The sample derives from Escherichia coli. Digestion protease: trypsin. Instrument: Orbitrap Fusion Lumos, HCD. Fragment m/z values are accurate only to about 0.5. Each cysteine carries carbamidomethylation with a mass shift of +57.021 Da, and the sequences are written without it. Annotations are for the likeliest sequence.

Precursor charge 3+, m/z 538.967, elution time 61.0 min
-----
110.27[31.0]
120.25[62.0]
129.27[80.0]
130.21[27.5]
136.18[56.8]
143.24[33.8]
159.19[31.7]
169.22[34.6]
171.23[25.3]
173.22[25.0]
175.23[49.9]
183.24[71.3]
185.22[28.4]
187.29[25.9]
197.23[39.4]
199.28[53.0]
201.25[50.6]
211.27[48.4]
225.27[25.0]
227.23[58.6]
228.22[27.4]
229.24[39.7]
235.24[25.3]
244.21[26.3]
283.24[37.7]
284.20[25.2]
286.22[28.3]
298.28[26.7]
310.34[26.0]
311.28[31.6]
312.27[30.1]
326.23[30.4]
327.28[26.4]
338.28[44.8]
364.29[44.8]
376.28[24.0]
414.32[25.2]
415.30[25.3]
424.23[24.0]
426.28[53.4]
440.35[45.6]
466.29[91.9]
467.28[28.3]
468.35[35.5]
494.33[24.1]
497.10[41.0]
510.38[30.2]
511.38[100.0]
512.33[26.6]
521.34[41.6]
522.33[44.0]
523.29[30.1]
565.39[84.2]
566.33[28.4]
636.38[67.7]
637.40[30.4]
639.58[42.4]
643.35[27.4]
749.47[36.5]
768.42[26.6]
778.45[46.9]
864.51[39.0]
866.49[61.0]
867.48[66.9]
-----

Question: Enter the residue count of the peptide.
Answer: Residue count: 14.

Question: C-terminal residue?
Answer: It is arginine (R).

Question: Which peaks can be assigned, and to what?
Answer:
* 175.23 = y1
* 466.29 = y3
* 565.39 = y4
* 636.38 = y5
* 749.47 = y6
* 864.51 = y7
* 497.10 = y8^2
* 225.27 = b2
* 510.38 = b5
* 376.28 = b7^2
* 866.49 = b8
* 197.23 = a2
* 310.34 = a3
* 338.28 = y2 or b3
* 639.58 = y11^2 or b12^2
* 136.18 = imm. Y
* 467.28 = y3 M+1
* 566.33 = y4 M+1
* 637.40 = y5 M+1

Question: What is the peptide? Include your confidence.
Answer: [Gln->pyro-Glu]-QLIDGIKDLAVQYR, 0.99

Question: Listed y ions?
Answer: y1, y3, y4, y5, y6, y7 and y8.

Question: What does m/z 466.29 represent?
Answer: The ion observed at m/z 466.29 is y3. It represents the last 3 residues (QYR), charge 1+.